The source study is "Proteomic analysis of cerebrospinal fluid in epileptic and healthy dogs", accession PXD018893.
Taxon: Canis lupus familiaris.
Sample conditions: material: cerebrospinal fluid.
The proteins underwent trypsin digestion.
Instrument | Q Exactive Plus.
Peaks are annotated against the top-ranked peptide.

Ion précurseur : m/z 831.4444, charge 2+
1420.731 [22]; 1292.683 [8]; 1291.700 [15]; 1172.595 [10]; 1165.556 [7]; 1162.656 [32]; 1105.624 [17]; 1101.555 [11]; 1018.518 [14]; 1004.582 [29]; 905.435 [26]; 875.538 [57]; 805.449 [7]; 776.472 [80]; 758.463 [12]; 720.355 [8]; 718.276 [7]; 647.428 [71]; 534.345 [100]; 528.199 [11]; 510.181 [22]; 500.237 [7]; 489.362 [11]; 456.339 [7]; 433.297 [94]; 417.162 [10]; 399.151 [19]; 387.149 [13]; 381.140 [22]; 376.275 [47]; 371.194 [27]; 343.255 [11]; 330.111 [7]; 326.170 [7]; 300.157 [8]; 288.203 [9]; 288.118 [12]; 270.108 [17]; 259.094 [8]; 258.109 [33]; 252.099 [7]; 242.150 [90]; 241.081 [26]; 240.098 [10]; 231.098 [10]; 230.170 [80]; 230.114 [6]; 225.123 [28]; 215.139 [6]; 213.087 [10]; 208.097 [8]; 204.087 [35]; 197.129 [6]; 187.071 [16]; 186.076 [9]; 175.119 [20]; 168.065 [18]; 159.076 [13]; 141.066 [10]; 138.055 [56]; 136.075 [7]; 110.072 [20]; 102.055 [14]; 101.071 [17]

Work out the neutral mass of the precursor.
Multiplying (m/z − 1.00728) by 2 gives a neutral mass of 1660.874 Da.

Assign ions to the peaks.
376.275 = y1 | 433.297 = y2 | 534.345 = y3 | 647.428 = y4 | 776.472 = y5 | 875.538 = y6 | 1004.582 = y7 | 1105.624 = y8 | 1162.656 = y9 | 1291.700 = y10 | 1420.731 = y11 | 242.150 = b2 | 371.194 = b3 | 500.237 = b4 | 758.463 = y5-H2O | 225.123 = b2-NH3 | 141.066 = int. GT-H2O | 159.076 = int. GT | 187.071 = int. EG | 197.129 = int. LT-H2O | 213.087 = int. TE-H2O | 215.139 = int. LT | 230.114 = int. QE-CO | 231.098 = int. TE | 240.098 = int. QE-H2O | 241.081 = int. EE-H2O | 258.109 = int. QE | 259.094 = int. EE | 270.108 = int. EGT-H2O | 288.118 = int. EGT | 387.149 = int. QEE | 417.162 = int. EEGT | 101.071 = Q immonium | 102.055 = E immonium | 230.170 = cleaved tag

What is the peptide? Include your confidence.
IQEEGTEVELTGK[TMT6plex], 0.99

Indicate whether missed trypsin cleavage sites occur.
No.

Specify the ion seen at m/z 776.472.
The identity of the m/z 776.472 peak is y5: the last 5 residues (ELTGK), charge 1+.

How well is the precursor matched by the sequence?
Calculated m/z 831.4434 implies an error of +1.2 ppm.